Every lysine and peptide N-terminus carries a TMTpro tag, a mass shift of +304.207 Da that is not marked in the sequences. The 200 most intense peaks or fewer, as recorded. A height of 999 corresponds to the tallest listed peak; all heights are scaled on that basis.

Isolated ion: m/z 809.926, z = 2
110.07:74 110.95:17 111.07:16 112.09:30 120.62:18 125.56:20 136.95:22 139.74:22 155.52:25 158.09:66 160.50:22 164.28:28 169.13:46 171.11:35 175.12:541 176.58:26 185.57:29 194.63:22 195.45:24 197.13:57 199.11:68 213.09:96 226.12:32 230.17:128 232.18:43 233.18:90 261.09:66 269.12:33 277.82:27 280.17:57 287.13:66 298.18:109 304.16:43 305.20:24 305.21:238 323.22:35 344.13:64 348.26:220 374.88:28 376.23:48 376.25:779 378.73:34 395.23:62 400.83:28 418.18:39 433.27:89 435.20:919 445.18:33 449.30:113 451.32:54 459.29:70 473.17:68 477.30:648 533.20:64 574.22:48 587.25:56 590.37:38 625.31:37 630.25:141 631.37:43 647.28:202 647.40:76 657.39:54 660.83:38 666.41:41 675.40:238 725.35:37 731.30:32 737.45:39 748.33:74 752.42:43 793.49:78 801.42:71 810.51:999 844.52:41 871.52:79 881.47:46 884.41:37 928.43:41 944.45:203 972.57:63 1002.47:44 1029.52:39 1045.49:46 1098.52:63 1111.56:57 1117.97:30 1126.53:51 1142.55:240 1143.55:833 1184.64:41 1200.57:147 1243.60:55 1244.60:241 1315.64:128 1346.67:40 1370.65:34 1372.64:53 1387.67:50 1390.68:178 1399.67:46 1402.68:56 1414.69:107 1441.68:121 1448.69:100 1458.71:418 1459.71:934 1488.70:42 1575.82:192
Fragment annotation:
ion	m/z
y1 +R	175.12
y2 +E	304.16
y3 +M	435.20
y5 +PD	647.28
y6 +T	748.33
y8 +PV	944.45
y9 +T	1045.49
y10 +P	1142.55
y11 +T	1243.60
b1 +A	376.25
b2 +T	477.30
b4 +PT	675.40
b6 +PV	871.52
b7 +T	972.57
b9 +PD	1184.64
y1-NH3	158.09
y2-NH3	287.13
y3-NH3	418.18
y4-NH3	533.20
y5-NH3	630.25
y6-NH3	731.30
b2-H2O	459.29
b4-H2O	657.39
a1	348.26
a2	449.30
a4	647.40
internal PV-CO	169.13
internal TP-CO	171.11
internal PV	197.13
internal TP	199.11
internal PD	213.09
internal ME	261.09
internal TPV-H2O	280.17
internal TPV	298.18
internal PDM	344.13
internal PTPV	395.23
internal PDME	473.17
imm(R-NH3)	112.09
tag ion	305.21
Candidates, best first:
#1 ATPTPVTPDMER [99%]
Molecular formula: C63[13C]7H116N16[15N]2O23S
Monoisotopic mass: 1617.8357 Da
Share of listed intensity explained: 47%
Cleavages seen: 9 of 11
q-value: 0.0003

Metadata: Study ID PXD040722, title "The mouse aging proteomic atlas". Sample organism: Mus musculus. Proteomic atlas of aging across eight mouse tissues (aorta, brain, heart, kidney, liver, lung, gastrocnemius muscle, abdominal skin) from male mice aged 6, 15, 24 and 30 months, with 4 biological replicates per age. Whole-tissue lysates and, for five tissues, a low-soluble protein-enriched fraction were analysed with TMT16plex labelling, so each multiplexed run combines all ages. Sample details: strain: C57BL/6J; genotype: wild type; mixed in run: ages 6, 15, 24 and 30 months. Protease used: trypsin. Mass spectrometer: Orbitrap Fusion Lumos.